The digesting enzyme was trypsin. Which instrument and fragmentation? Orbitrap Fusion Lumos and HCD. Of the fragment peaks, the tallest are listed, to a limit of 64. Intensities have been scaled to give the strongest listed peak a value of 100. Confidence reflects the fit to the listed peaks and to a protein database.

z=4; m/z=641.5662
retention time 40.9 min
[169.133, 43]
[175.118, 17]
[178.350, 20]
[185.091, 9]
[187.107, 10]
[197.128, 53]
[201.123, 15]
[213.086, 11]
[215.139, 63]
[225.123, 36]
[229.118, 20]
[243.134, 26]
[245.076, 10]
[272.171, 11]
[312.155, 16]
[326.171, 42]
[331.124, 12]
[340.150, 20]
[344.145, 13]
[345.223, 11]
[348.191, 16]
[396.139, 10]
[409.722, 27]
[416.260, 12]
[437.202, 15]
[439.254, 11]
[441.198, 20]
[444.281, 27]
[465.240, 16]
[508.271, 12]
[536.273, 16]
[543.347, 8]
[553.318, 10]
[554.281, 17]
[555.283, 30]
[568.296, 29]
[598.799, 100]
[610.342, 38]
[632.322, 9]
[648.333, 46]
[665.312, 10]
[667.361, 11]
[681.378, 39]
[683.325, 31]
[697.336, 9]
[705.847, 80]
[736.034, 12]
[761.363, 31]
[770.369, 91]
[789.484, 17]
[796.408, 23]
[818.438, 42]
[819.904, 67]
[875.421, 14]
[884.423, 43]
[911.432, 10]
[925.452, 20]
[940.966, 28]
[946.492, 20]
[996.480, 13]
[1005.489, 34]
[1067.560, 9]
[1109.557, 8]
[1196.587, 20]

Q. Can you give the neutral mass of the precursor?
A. 2562.236 Da [(m/z − 1.00728) × 4].

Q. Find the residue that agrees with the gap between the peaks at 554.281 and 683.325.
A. Peak-to-peak difference 129.044; matches glutamate (E), residue mass 129.043.

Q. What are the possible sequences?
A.
1) ELDPVELEVEDVSYQHAGHAAVR (0.99)

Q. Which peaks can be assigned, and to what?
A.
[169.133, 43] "internal PV-CO"
[175.118, 17] "y1"
[178.350, 20] "unknown"
[185.091, 9] "internal DP-CO"
[187.107, 10] "internal VS"
[197.128, 53] "internal PV"
[201.123, 15] "internal LD-CO"
[213.086, 11] "internal DP"
[215.139, 63] "a2"
[225.123, 36] "b2-H2O"
[229.118, 20] "internal LD"
[243.134, 26] "b2"
[245.076, 10] "internal ED"
[272.171, 11] "unknown"
[312.155, 16] "internal DPV"
[326.171, 42] "internal LDP"
[331.124, 12] "unknown"
[340.150, 20] "b3-H2O"
[344.145, 13] "internal VED"
[345.223, 11] "y3"
[348.191, 16] "unknown"
[396.139, 10] "unknown"
[409.722, 27] "y8²⁺"
[416.260, 12] "y4"
[437.202, 15] "b4-H2O"
[439.254, 11] "internal PVEL"
[441.198, 20] "internal DPVE"
[444.281, 27] "unknown"
[465.240, 16] "y9-NH3²⁺"
[508.271, 12] "unknown"
[536.273, 16] "b5-H2O"
[543.347, 8] "unknown"
[553.318, 10] "y5"
[554.281, 17] "b5"
[555.283, 30] "y10²⁺"
[568.296, 29] "internal PVELE"
[598.799, 100] "y11²⁺"
[610.342, 38] "y6"
[632.322, 9] "unknown"
[648.333, 46] "y12²⁺"
[665.312, 10] "b6-H2O"
[667.361, 11] "internal PVELEV"
[681.378, 39] "y7"
[683.325, 31] "b6"
[697.336, 9] "y13-NH3²⁺"
[705.847, 80] "y13²⁺"
[736.034, 12] "y20³⁺"
[761.363, 31] "y14-H2O²⁺"
[770.369, 91] "y14²⁺"
[789.484, 17] "unknown"
[796.408, 23] "b7"
[818.438, 42] "y8"
[819.904, 67] "y15²⁺"
[875.421, 14] "y16-H2O²⁺"
[884.423, 43] "y16²⁺"
[911.432, 10] "unknown"
[925.452, 20] "b8"
[940.966, 28] "y17²⁺"
[946.492, 20] "y9"
[996.480, 13] "y18-H2O²⁺"
[1005.489, 34] "y18²⁺"
[1067.560, 9] "unknown"
[1109.557, 8] "y10"
[1196.587, 20] "y11"

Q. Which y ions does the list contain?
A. y1, y3, y4, y5, y6, y7, y8, y9, y10, y11, y12, y13, y14, y15, y16, y17, y18 and y20.